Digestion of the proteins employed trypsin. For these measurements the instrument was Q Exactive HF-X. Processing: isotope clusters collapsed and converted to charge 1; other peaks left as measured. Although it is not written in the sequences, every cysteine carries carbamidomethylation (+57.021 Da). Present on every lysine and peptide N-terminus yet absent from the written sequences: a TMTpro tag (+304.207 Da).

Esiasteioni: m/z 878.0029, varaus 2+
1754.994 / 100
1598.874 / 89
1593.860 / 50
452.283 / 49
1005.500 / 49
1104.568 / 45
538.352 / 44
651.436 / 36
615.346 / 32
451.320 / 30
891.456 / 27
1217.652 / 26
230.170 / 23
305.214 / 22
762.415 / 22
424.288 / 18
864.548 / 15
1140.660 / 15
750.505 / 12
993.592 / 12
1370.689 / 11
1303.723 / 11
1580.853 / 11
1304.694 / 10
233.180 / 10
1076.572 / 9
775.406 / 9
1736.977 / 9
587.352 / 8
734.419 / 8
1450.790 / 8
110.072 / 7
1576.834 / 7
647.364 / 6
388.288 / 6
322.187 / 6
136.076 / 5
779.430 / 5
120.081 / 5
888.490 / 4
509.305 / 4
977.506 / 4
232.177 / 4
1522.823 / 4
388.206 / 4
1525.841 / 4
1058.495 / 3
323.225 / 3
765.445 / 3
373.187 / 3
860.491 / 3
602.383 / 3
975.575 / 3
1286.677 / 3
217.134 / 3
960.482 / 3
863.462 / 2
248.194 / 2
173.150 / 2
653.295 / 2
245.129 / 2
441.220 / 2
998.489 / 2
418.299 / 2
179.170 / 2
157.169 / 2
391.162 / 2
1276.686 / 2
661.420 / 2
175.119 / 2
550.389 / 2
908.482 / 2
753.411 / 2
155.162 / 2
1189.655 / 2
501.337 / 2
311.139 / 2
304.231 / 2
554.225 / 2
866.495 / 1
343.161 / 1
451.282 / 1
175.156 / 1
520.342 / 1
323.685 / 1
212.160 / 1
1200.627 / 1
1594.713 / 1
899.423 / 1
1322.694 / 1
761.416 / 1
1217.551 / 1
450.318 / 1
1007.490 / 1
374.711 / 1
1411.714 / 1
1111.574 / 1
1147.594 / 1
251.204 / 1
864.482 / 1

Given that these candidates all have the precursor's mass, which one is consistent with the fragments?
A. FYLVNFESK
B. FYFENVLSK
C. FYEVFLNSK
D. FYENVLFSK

FYFENVLSK, option B. b and y ions matched in the spectrum: 8 for A, 16 for B, 8 for C and 8 for D.

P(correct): 0.99
Fragment annotation: Imm-F (120.08), Imm-Y (136.08), cleaved tag (305.21), internal-YF (311.14), internal-ENV (343.16), internal-FEN (391.16), a1 (424.29), y1 (451.32), b1 (452.28), y2-H2O (520.34), y2 (538.35), internal-YFEN (554.23), a2 (587.35), b2 (615.35), y3 (651.44), a3 (734.42), y4 (750.51), b3 (762.42), a4 (863.46), y5 (864.55), b4 (891.46), y6-H2O (975.58), a5 (977.51), y6 (993.59), b5 (1005.50), a6 (1076.57), b6 (1104.57), y7 (1140.66), a7 (1189.66), b7-NH3 (1200.63), b7 (1217.65), a8 (1276.69), b8-H2O (1286.68), y8 (1303.72), b8 (1304.69), prec (1754.99)